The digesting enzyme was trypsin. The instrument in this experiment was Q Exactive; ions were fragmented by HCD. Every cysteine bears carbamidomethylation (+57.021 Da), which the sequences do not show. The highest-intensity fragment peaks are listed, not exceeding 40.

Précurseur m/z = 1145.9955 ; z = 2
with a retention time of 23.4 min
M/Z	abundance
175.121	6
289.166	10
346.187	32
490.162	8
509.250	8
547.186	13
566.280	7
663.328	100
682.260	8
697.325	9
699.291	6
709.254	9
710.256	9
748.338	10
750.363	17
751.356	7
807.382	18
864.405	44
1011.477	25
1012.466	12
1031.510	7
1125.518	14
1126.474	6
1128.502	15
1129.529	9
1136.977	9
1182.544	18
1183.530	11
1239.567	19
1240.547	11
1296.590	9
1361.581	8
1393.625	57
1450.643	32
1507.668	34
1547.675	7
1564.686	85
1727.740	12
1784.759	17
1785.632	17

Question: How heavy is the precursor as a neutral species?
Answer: Subtract 1.00728 from the m/z and multiply the result by 2: 2289.976 Da.

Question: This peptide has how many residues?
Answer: Its length is 26 residues.

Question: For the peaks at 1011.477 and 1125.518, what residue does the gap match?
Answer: For a gap of 114.041, the match is asparagine (N), with residue mass 114.043.

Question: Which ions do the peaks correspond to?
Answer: 175.121 (y(1)), 289.166 (y(3)), 346.187 (y(4)), 509.250 (y(5)), 566.280 (y(6)), 663.328 (y(7)), 750.363 (y(8)), 807.382 (y(9)), 864.405 (y(10)), 1011.477 (y(11)), 1125.518 (y(12)), 1182.544 (y(13)), 1239.567 (y(14)), 1296.590 (y(15)), 1393.625 (y(16)), 697.325 (y(16) 2+), 1450.643 (y(17)), 1507.668 (y(18)), 1564.686 (y(19)), 1547.675 (y(19)-NH3), 490.162 (b(5)-NH3), 547.186 (b(6)-NH3), 709.254 (b(7)-H2O), 710.256 (b(7)-NH3), 1136.977 (precursor-H2O 2+)

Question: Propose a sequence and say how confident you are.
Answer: GDGYNGYGGGPGGGNFGGSPGYGGGR
ID confidence: almost certain

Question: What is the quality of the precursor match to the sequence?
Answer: With a calculated m/z of 1145.9785, the error comes to +14.9 ppm.

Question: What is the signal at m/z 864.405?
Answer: Peak m/z 864.405 -> y(10): the last 10 residues (GGSPGYGGGR), charge 1+.

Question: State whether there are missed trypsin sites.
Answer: No missed cleavages.

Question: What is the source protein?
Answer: Heterogeneous nuclear ribonucleoproteins A2/B1 (HNRNPA2B1, P22626), residues 241 to 266.